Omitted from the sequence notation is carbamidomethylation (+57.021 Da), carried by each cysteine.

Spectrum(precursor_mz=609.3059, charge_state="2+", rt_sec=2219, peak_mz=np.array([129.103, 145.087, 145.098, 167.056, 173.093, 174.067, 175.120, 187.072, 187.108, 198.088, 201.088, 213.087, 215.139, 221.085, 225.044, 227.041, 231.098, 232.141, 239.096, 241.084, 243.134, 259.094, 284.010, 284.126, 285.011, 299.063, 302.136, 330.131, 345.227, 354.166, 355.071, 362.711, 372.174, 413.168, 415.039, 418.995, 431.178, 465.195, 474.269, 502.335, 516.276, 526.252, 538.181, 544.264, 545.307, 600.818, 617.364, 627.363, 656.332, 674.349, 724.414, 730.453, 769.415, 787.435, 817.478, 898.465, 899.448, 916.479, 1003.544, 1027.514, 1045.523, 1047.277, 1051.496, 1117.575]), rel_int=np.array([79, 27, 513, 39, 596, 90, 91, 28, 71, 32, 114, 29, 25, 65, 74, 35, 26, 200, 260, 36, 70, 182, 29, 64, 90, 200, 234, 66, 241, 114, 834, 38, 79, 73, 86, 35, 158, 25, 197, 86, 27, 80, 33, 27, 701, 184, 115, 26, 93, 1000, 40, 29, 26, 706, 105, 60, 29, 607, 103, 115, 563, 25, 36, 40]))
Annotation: 175.120: y1, 232.141: y2, 345.227: y3, 474.269: y4, 545.307: y5, 674.349: y6, 787.435: y7, 916.479: y8, 1045.523: y9, 173.093: b2, 302.136: b3, 431.178: b4, 544.264: b5, 898.465: y8-H2O, 899.448: y8-NH3, 1027.514: y9-H2O, 284.126: b3-H2O, 413.168: b4-H2O, 526.252: b5-H2O, 145.098: a2, 201.088: internal-AE, 215.139: internal-EL-CO, 231.098: internal-EE-CO, 241.084: internal-EE-H2O, 243.134: internal-EL, 259.094: internal-EE, 330.131: internal-AEE
Assignment: TAEELEAEIGR 99%
Calculated monoisotopic mass: 1216.5935 Da | Intensity explained: 67% | Bond coverage: 9 of 10 | Precursor neutral mass: 1216.597 Da | Residues whose order the peaks leave open: T1-A2

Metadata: Sample species: Homo sapiens. Fragmentation was carried out by HCD.